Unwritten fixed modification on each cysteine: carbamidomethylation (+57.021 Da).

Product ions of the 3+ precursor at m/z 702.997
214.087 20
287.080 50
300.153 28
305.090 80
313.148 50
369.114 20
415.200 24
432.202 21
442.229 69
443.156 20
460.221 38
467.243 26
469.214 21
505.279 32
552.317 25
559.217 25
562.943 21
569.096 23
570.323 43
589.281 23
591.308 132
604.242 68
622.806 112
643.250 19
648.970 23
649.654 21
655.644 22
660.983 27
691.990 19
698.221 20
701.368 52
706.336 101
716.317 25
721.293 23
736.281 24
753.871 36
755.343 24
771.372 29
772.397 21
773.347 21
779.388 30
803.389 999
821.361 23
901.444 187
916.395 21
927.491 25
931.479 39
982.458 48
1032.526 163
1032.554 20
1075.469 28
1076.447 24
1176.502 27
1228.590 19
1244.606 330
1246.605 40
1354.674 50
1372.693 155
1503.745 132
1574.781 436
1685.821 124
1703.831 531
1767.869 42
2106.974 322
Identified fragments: 591.308 -> y5+; 706.336 -> y6+; 803.389 -> y7+; 931.479 -> y8+; 1032.526 -> y9+; 1244.606 -> y11+; 622.806 -> y11++; 1372.693 -> y12+; 1503.745 -> y13+; 1574.781 -> y14+; 1703.831 -> y15+; 305.090 -> b3+; 604.242 -> b6+; 1075.469 -> b10+; 1176.502 -> b11+; 1354.674 -> y12-H2O+; 779.388 -> y14-NH3++; 1685.821 -> y15-H2O+; 287.080 -> b3-H2O+; 2106.974 -> prec+; 300.153 -> int. VEA; 442.229 -> int. KPDT; 460.221 -> int. EAMK
Match: GSCVEAMKPDTKPDSLSER
Match probability: 99%
Formula: C85H143N25O33S2 | Calculated mass: 2105.9722 Da | Backbone bonds with an ion: 11 of 18 | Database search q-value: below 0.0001 | Source protein: Serum albumin 2-like (LOC115200616, A0A673XG41) | Location: 307-325 | Neutral mass: 2105.969 Da | Order not shown by the fragments: G1-C3, P9-D10, S15-R19

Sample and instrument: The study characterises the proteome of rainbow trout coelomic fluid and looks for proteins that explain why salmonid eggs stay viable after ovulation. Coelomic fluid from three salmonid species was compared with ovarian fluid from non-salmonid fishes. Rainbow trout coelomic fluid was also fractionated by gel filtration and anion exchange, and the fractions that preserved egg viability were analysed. Enzyme used for proteolysis: trypsin. The mass spectrometer was timsTOF Pro.